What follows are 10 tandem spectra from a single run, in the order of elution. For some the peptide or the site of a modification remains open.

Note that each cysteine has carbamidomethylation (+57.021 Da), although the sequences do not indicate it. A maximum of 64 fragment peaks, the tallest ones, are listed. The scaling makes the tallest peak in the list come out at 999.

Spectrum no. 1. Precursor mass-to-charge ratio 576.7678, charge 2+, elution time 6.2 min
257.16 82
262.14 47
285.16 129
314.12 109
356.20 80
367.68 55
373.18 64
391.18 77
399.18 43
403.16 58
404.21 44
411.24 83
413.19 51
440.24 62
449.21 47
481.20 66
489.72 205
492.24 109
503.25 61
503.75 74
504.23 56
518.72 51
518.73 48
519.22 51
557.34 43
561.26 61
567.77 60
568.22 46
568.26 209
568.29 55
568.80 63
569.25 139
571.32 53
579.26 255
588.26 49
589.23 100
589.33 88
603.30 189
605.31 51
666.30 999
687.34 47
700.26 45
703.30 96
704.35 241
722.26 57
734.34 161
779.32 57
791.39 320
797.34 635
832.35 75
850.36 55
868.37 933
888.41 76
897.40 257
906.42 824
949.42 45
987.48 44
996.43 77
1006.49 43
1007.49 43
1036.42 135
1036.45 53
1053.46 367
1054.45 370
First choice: VGQAMSSTEDK
Probability: 99%
Mods: none | Elemental formula: C45H77N13O20S
Peak labels:
262.14,y2
391.18,y3
492.24,y4
579.26,y5
666.30,y6
797.34,y7
399.18,y7^2
868.37,y8
996.43,y9
1053.46,y10
285.16,b3
356.20,b4
373.18,y3-H2O
561.26,y5-H2O
779.32,y7-H2O
850.36,y8-H2O
489.72,y9-H2O^2
1036.42,y10-NH3
518.72,y10-NH3^2
257.16,a3
567.77,precursor-H2O^2
568.26,precursor-NH3^2
519.22,y10-NH3^2 iso1

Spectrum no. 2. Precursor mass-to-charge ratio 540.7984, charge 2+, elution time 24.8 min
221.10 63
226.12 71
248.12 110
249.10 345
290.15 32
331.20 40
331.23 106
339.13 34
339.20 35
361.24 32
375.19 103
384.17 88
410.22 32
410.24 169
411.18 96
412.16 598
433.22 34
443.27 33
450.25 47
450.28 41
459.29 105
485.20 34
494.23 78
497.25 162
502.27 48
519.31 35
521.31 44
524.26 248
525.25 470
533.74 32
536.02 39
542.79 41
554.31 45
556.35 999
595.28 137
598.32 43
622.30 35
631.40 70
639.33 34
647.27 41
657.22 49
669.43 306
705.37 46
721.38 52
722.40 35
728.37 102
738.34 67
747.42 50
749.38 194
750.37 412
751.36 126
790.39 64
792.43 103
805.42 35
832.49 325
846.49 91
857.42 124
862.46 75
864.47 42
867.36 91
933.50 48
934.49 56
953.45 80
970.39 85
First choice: (pyro)-QHYLPQLAK
Probability: 99%
Mods: cyclisation to pyroglutamate on the N-terminus | Elemental formula: C51H77N13O13 | Source protein: Short/branched chain specific acyl-CoA dehydrogenase, mitochondrial (EDS130_LOCUS19562, A0A814NEY7) | Protein positions: 213-221
Peak labels:
331.23,y3
459.29,y4
556.35,y5
669.43,y6
832.49,y7
249.10,b2
412.16,b3
525.25,b4
622.30,b5
750.37,b6
221.10,a2
384.17,a3
497.25,a4
226.12,internal PQ
339.20,internal LPQ
410.24,internal PQLA
502.27,internal YLPQ

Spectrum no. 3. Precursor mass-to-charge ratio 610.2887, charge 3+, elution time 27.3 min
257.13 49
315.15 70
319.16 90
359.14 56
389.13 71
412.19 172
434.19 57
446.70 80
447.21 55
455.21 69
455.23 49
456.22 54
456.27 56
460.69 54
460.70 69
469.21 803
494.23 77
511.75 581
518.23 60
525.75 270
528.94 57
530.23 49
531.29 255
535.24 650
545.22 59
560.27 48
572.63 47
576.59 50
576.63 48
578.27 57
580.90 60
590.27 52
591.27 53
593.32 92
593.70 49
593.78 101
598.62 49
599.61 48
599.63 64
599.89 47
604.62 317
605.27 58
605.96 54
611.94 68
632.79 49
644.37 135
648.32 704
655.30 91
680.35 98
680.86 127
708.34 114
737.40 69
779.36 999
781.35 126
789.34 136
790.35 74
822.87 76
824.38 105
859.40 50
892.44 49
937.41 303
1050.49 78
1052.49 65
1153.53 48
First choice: LADRHDDNIMITDDGK
Probability: 99%
Mods: none | Elemental formula: C74H121N23O29S
Peak labels:
319.16,y3
434.19,y4
535.24,y5
648.32,y6
779.36,y7
892.44,y8
822.87,y14^2
593.32,b5
708.34,b6
412.19,b7^2
937.41,b8
469.21,b8^2
1050.49,b9
525.75,b9^2
591.27,b10^2
460.69,b8-NH3^2
604.62,precursor-NH3^3
389.13,internal TDDG

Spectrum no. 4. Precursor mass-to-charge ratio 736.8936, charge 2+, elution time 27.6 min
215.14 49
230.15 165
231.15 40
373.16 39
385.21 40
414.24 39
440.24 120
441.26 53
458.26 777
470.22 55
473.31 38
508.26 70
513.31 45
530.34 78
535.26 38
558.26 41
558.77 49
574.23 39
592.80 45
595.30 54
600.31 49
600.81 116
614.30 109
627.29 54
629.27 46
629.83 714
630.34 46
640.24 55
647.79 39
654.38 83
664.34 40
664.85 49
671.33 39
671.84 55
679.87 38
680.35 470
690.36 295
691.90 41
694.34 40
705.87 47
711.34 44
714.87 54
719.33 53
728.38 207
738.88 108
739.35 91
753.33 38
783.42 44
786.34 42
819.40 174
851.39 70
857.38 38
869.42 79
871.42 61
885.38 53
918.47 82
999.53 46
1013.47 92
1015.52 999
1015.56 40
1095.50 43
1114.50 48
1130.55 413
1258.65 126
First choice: LTKDPVECGNLVK
Probability: 99%
Mods: only the fixed ones | Elemental formula: C63H109N17O21S
Peak labels:
473.31,y4
530.34,y5
690.36,y6
819.40,y7
918.47,y8
1015.52,y9
508.26,y9^2
1130.55,y10
1258.65,y11
629.83,y11^2
680.35,y12^2
215.14,b2
458.26,b4
654.38,b6
783.42,b7
614.30,b11^2
513.31,y5-NH3
671.33,y12-H2O^2
671.84,y12-NH3^2
440.24,b4-H2O
728.38,precursor-NH3^2

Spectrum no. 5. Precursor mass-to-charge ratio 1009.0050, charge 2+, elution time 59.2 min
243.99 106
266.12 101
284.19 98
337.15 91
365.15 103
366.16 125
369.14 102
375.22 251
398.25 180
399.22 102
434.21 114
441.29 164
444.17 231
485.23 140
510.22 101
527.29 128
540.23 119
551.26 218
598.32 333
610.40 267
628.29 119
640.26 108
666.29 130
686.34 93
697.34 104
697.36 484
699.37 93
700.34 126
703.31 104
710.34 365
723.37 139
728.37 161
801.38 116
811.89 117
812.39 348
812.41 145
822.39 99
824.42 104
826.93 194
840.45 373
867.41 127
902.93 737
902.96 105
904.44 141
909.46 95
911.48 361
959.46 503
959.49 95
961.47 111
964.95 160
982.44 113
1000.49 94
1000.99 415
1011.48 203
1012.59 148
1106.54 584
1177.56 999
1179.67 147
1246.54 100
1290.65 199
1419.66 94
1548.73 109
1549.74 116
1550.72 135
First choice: VIANAEEIAFFDGHQVEK
Probability: 99%
Mods: none | Elemental formula: C91H137N23O29
Peak labels:
375.22,y3
697.36,y6
812.39,y7
959.46,y8
1106.54,y9
1177.56,y10
1290.65,y11
710.34,y12^2
1548.73,y13
867.41,y15^2
902.93,y16^2
284.19,b3
398.25,b4
598.32,b6
840.45,b8
911.48,b9
801.38,y14-H2O^2
1000.49,precursor-NH3^2
266.12,internal HQ
444.17,internal NAEE
1549.74,y13 iso1

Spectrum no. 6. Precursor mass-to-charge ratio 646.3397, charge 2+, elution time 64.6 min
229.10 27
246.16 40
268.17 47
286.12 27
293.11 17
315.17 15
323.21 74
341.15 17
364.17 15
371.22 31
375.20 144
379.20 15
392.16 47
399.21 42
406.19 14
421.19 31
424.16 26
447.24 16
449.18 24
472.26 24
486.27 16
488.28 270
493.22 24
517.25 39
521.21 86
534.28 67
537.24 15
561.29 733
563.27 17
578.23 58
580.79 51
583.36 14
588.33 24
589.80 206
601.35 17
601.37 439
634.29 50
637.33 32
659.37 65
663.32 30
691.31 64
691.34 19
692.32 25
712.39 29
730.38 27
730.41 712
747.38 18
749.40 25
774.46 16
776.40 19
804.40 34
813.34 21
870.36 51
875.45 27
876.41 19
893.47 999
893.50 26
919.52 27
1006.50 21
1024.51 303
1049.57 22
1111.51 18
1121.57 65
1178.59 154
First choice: LGPMYELIEAR
Probability: 99%
Mods: none | Elemental formula: C58H94N14O17S
Peak labels:
246.16,y2
375.20,y3
488.28,y4
601.37,y5
730.41,y6
893.47,y7
447.24,y7^2
1024.51,y8
1121.57,y9
561.29,y9^2
1178.59,y10
589.80,y10^2
268.17,b3
399.21,b4
691.31,b6
804.40,b7
583.36,y5-H2O
712.39,y6-H2O
875.45,y7-H2O
1006.50,y8-H2O
580.79,y10-H2O^2
663.32,a6
776.40,a7
637.33,precursor-H2O^2
229.10,internal PM
286.12,internal GPM
293.11,internal YE
392.16,internal PMY
424.16,internal MYE
521.21,internal PMYE
537.24,internal MYEL
634.29,internal PMYEL

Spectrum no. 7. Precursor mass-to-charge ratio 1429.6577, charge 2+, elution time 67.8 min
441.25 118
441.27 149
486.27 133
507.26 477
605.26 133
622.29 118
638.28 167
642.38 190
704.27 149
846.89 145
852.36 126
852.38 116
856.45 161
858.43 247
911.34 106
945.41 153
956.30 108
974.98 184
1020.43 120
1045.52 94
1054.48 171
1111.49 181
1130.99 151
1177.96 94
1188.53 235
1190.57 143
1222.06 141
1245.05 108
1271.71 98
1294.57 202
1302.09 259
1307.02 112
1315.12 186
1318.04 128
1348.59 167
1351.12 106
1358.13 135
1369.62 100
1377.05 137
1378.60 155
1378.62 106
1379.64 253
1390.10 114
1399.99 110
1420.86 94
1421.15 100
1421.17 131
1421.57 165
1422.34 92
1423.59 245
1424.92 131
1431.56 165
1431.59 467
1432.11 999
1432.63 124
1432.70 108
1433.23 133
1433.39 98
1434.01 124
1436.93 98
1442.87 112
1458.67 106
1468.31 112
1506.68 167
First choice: SAVLDIAWCPHNDNVIASGSEDCTVK
Probability: 60%
Other candidates: other (confidence 40%)
Peak labels:
507.26,y4
622.29,y5
1379.64,y13
856.45,b8
846.89,b15^2
1054.48,b20^2
605.26,y5-NH3
1421.15,precursor-NH3^2

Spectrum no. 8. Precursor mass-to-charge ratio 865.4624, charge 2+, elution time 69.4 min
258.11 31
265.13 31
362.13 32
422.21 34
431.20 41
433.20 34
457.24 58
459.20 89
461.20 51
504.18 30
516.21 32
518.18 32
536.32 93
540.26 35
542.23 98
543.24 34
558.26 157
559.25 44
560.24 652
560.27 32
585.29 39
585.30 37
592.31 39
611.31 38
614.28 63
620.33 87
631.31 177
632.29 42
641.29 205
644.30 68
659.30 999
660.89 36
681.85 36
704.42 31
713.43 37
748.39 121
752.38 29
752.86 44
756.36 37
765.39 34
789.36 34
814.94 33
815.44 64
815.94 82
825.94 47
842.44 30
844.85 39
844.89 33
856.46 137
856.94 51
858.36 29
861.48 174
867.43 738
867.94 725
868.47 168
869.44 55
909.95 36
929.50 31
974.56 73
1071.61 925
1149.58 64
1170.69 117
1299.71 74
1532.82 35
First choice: TPTMEVPILQSSSALR
Probability: 99%
Mods: none | Elemental formula: C74H128N20O25S
Peak labels:
620.33,y6
748.39,y7
861.48,y8
974.56,y9
1071.61,y10
536.32,y10^2
1170.69,y11
1299.71,y12
814.94,y15^2
431.20,b4
560.24,b5
659.30,b6
756.36,b7
869.44,b8
542.23,b5-H2O
641.29,b6-H2O
631.31,a6
856.46,precursor-H2O^2
856.94,precursor-NH3^2
558.26,internal PTMEV
815.44,y15^2 iso1
815.94,y15^2 iso2

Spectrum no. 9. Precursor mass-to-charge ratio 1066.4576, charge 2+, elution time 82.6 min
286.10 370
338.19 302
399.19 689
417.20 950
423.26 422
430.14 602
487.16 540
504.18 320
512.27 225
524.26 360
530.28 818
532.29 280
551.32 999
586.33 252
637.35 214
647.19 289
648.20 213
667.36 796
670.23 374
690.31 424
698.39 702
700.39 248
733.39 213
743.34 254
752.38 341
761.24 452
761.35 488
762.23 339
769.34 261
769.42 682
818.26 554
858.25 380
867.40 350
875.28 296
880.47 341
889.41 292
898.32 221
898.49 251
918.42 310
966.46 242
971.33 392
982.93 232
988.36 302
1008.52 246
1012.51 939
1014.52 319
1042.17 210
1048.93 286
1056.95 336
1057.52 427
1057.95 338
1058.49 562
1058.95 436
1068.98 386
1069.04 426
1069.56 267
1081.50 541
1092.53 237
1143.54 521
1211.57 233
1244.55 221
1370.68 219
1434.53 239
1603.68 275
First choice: (pyro)-QGNM(ox)GCNGGLMDQAFEYIK
Probability: 90%
Mods: cyclisation to pyroglutamate on the N-terminus and oxidation on M4 | Elemental formula: C89H134N24O31S3
Peak labels:
423.26,y3
743.34,y13^2
430.14,b4
487.16,b5
647.19,b6
761.24,b7
818.26,b8
875.28,b9
988.36,b10
880.47,y7-H2O
858.25,b9-NH3
971.33,b10-NH3
1057.95,precursor-NH3^2

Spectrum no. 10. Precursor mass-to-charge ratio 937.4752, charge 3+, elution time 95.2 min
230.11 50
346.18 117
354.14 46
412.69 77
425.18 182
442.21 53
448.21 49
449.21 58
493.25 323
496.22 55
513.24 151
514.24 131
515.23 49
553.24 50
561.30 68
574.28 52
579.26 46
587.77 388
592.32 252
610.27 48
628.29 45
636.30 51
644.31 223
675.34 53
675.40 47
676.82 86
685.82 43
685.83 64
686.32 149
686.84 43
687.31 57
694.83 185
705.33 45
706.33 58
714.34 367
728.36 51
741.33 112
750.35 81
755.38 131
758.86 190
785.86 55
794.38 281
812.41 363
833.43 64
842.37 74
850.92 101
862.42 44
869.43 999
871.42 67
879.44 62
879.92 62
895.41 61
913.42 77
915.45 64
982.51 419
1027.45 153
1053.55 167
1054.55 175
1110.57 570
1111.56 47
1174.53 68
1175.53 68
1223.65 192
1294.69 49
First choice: QQNAAGGGGTANFLTGAALGALGGYVFGNR
Probability: 99%
Mods: none | Elemental formula: C122H188N38O39
Peak labels:
346.18,y3
493.25,y4
592.32,y5
755.38,y6
812.41,y7
869.43,y8
982.51,y9
1053.55,y10
1110.57,y11
1223.65,y12
1294.69,y13
442.21,b4
513.24,b5
741.33,b9
842.37,b10
913.42,b11
1027.45,b12
1174.53,b13
354.14,b3-NH3
425.18,b4-NH3
496.22,b5-NH3
553.24,b6-NH3
610.27,b7-NH3
895.41,b11-H2O
1054.55,y10 iso1
1175.53,b13 iso1

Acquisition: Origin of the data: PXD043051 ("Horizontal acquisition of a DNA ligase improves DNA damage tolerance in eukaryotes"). In terms of species, the sample is from Adineta vaga. Conditions of this sample: material: whole animal soluble protein extract. Proteins were proteolysed with trypsin. These spectra were measured on timsTOF Pro.